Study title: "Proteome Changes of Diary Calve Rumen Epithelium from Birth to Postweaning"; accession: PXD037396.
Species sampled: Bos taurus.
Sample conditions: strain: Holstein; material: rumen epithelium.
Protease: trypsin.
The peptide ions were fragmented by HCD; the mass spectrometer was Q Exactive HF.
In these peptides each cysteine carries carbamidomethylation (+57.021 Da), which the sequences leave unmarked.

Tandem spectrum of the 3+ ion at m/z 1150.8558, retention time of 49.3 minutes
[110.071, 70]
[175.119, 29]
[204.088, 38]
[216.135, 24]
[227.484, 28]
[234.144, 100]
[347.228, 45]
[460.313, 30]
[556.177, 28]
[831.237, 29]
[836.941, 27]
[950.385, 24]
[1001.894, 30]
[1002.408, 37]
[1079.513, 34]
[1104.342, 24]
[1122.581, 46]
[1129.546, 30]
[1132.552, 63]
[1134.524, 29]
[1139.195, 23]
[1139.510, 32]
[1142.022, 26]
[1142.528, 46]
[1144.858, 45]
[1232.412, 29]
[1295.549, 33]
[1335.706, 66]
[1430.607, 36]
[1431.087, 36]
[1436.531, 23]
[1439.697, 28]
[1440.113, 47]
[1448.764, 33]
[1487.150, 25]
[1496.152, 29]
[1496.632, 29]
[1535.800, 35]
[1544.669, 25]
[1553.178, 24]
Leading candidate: ECEHCDCLQGFQLTHSLGGGTGSGMGTLLISK (0.90)
Molecular formula: C142H228N42O50S4
Explained intensity: 55%
Bond coverage: 12 of 31
From protein: Tubulin beta-6 chain (TUBB6, Q2HJ81)
Precursor neutral mass: 3449.546 Da
Identified fragments: 234.144: y(2), 347.228: y(3), 460.313: y(4), 1335.706: y(15), 1448.764: y(16), 1535.800: y(17), 836.941: y(18)^2+, 556.177: b(4), 831.237: b(6), 1104.342: b(8), 1232.412: b(9), 1436.531: b(11), 1001.894: b(16)^2+, 1496.152: b(28)^2+, 216.135: y(2)-H2O, 1439.697: y(28)-NH3^2+, 1430.607: b(27)-H2O^2+, 1431.087: b(27)-NH3^2+, 1487.150: b(28)-H2O^2+, 1144.858: precursor-H2O^3+, 110.071: imm. H